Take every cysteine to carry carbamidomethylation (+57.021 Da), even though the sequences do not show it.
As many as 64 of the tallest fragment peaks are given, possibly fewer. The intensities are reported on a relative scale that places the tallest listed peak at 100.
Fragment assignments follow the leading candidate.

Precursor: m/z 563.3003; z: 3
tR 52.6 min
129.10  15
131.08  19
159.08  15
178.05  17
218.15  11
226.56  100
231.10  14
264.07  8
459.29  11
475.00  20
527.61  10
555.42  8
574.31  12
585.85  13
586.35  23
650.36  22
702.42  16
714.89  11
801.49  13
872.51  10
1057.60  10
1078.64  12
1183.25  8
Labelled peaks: y2 +AK at 218.15; y4 +LQ at 459.29; y5 +D at 574.31; y6 +K at 702.42; y7 +V at 801.49; y8 +A at 872.51; y10 +NA at 1057.60; y11(2+) +L at 585.85; y12(2+) +E at 650.36; y13(2+) +E at 714.89; b2 +AS at 159.08; y1-H2O at 129.10; a2 at 131.08; TE internal at 231.10
First choice: ASTEELNAAVKDLQAK - 99%
PTMs: none
Elemental formula: C71H122N20O27
Share of listed intensity explained: 48%
Backbone bonds with an ion: 11 of 15
Source protein: Uncharacterized protein (CBS1_07115, A0ABX5QTR5)
Protein positions: 304-319
Neutral mass: 1686.879 Da

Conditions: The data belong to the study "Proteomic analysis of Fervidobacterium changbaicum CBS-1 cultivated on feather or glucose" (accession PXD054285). The sample was prepared from Fervidobacterium changbaicum. Conditions of this sample: strain: CBS-1; genome: CP026721. Proteins were digested with trypsin. Acquired on Orbitrap Exploris 480.